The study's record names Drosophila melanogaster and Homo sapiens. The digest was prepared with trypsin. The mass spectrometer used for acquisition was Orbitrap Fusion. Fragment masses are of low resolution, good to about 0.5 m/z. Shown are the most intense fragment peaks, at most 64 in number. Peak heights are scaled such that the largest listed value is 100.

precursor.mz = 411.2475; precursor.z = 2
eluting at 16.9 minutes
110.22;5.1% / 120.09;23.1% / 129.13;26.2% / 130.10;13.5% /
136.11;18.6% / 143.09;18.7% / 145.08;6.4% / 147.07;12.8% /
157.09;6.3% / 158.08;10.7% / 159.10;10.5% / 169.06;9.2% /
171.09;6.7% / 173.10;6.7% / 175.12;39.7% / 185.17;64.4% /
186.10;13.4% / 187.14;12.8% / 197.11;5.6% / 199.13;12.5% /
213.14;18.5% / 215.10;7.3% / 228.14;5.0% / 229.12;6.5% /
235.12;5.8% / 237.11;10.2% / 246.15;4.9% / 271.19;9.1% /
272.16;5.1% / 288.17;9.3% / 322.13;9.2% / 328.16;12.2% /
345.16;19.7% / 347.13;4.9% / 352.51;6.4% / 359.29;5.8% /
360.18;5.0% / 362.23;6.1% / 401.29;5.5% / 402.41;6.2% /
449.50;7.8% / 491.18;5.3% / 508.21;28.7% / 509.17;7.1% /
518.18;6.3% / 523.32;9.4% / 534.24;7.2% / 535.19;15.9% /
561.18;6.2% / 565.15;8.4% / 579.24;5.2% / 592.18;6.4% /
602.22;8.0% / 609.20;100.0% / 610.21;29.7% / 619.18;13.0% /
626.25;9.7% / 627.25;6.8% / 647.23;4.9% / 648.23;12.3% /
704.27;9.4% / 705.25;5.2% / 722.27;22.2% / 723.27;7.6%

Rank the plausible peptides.
VLTYGIR, probability 99%

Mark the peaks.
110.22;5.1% ? / 120.09;23.1% ? / 129.13;26.2% ? / 130.10;13.5% ? /
136.11;18.6% immonium Y / 143.09;18.7% ? / 145.08;6.4% ? / 147.07;12.8% ? /
157.09;6.3% y1-H2O / 158.08;10.7% y1-NH3 / 159.10;10.5% ? / 169.06;9.2% ? /
171.09;6.7% ? / 173.10;6.7% ? / 175.12;39.7% y1 / 185.17;64.4% a2 /
186.10;13.4% ? / 187.14;12.8% ? / 197.11;5.6% ? / 199.13;12.5% ? /
213.14;18.5% b2 / 215.10;7.3% ? / 228.14;5.0% ? / 229.12;6.5% ? /
235.12;5.8% ? / 237.11;10.2% ? / 246.15;4.9% ? / 271.19;9.1% y2-NH3 /
272.16;5.1% ? / 288.17;9.3% y2 / 322.13;9.2% ? / 328.16;12.2% y3-NH3 /
345.16;19.7% y3 / 347.13;4.9% ? / 352.51;6.4% ? / 359.29;5.8% ? /
360.18;5.0% ? / 362.23;6.1% ? / 401.29;5.5% ? / 402.41;6.2% ? /
449.50;7.8% ? / 491.18;5.3% y4-NH3 / 508.21;28.7% y4 / 509.17;7.1% y4 isotope /
518.18;6.3% ? / 523.32;9.4% ? / 534.24;7.2% b5 / 535.19;15.9% ? /
561.18;6.2% ? / 565.15;8.4% ? / 579.24;5.2% ? / 592.18;6.4% y5-NH3 /
602.22;8.0% ? / 609.20;100.0% y5 / 610.21;29.7% y5 isotope / 619.18;13.0% ? /
626.25;9.7% ? / 627.25;6.8% ? / 647.23;4.9% b6 / 648.23;12.3% ? /
704.27;9.4% y6-H2O / 705.25;5.2% ? / 722.27;22.2% y6 / 723.27;7.6% y6 isotope

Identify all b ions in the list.
b2, b5 and b6.

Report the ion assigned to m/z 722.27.
The ion at m/z 722.27 is y6, corresponding to the last 6 residues (LTYGIR), charge 1+.

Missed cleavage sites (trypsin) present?
It has none.